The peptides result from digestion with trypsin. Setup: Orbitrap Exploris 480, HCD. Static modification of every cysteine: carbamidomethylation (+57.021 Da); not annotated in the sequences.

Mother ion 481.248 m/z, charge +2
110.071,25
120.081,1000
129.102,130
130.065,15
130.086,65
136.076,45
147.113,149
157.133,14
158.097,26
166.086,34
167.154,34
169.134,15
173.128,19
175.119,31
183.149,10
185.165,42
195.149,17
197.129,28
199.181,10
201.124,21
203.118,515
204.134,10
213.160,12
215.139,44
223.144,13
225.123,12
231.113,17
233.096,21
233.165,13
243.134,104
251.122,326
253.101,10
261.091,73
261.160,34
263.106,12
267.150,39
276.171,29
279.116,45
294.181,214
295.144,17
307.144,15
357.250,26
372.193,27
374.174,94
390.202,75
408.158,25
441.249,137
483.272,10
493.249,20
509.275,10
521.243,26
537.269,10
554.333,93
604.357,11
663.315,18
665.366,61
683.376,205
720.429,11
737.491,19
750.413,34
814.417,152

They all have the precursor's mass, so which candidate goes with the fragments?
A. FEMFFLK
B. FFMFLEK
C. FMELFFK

Option C, FMELFFK. The matched b and y ions number 4 for A, 3 for B and 9 for C.

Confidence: 99%
Fragment annotation:
120.081 imm. F
251.122 a(2)
294.181 y(2)
683.376 y(5)
814.417 y(6)
147.113 y(1)
441.249 y(3)
129.102 y(1)-H2O
243.134 internal EL
374.174 internal MEL
554.333 y(4)
390.202 internal ELF
261.091 internal ME
130.086 y(1)-NH3
665.366 y(5)-H2O
279.116 b(2)
215.139 internal EL-CO
267.150 internal FF-CO
261.160 internal LF
276.171 y(2)-H2O
372.193 internal ELF-H2O
521.243 b(4)
408.158 b(3)
233.096 internal ME-CO
493.249 a(4)
295.144 internal FF
233.165 internal LF-CO
225.123 internal EL-H2O
537.269 internal ELFF